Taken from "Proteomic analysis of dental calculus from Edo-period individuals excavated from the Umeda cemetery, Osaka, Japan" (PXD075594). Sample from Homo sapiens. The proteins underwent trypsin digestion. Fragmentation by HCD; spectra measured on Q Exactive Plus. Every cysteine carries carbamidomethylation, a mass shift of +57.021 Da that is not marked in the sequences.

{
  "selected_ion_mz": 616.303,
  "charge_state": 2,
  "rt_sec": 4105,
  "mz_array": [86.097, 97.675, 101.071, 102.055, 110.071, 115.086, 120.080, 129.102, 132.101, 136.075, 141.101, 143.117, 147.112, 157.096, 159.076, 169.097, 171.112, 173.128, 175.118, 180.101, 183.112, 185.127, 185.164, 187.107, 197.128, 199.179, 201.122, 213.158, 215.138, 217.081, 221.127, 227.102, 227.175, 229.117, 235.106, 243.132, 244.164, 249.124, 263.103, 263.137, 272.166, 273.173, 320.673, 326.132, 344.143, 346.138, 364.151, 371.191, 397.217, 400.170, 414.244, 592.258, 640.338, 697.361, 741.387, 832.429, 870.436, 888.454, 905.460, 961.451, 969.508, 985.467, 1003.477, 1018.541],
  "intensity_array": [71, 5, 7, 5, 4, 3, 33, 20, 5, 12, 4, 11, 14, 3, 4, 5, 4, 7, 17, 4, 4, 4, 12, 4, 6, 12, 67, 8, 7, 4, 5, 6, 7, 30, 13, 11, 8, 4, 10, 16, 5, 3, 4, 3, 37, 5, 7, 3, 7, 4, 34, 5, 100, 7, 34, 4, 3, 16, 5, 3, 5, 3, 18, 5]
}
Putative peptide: DLDFTPEPAAR (confidence 0.99)
Modifications: none; Theoretical neutral mass: 1230.5881 Da; Explained intensity: 69%; Backbone bonds with an ion: 6 of 10; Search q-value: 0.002; Protein's organism: Homo sapiens; Peptide ends: one end was not made by the enzyme
Identified fragments: y1 175.118; y4 414.244; y6 640.338; y6++ 320.673; y7 741.387; y8 888.454; y9 1003.477; b2 229.117; b3 344.143; b5 592.258; y4-NH3 397.217; y8-H2O 870.436; y9-H2O 985.467; b3-H2O 326.132; a2 201.122; int PA-CO 141.101; int PA 169.097; int FT-CO 221.127; int PE 227.102; int DF-CO 235.106; int FT 249.124; int DF 263.103; int DFT-H2O 346.138; int DFT 364.151; L/I immonium 86.097; E immonium 102.055; F immonium 120.080